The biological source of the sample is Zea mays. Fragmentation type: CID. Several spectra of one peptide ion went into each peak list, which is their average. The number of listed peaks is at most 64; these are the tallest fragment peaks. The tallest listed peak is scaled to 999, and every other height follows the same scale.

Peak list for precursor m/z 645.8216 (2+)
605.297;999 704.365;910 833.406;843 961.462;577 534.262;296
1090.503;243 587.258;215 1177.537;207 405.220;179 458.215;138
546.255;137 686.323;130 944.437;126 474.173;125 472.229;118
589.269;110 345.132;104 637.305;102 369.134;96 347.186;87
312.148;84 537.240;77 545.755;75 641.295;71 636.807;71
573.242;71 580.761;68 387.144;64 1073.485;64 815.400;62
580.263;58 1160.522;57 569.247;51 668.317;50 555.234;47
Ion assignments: 312.148 b(3)-H2O; 345.132 SEQ internal; 369.134 EQE-H2O internal; 387.144 EQE internal; 405.220 y(3); 458.215 b(4); 472.229 y(8)-H2O++; 474.173 SEQE internal; 534.262 y(4); 537.240 y(9)-NH3++; 545.755 y(9)++; 569.247 b(5)-H2O; 580.263 y(10)-H2O++; 580.761 y(10)-NH3++; 587.258 b(5); 589.269 y(10)++; 605.297 y(5); 636.807 precursor-H2O++; 637.305 precursor-NH3++; 668.317 b(6)-H2O; 686.323 b(6); 704.365 y(6); 815.400 y(7)-H2O; 833.406 y(7); 944.437 y(8)-NH3; 961.462 y(8); 1073.485 y(9)-NH3; 1090.503 y(9); 1177.537 y(10)
Putative peptide: LSEQEVAEMVR
ID confidence: confident
PTMs: none; Calculated mass: 1289.6286 Da; Cleavages seen: 8 of 10; Residues the ladder does not order: M9-R11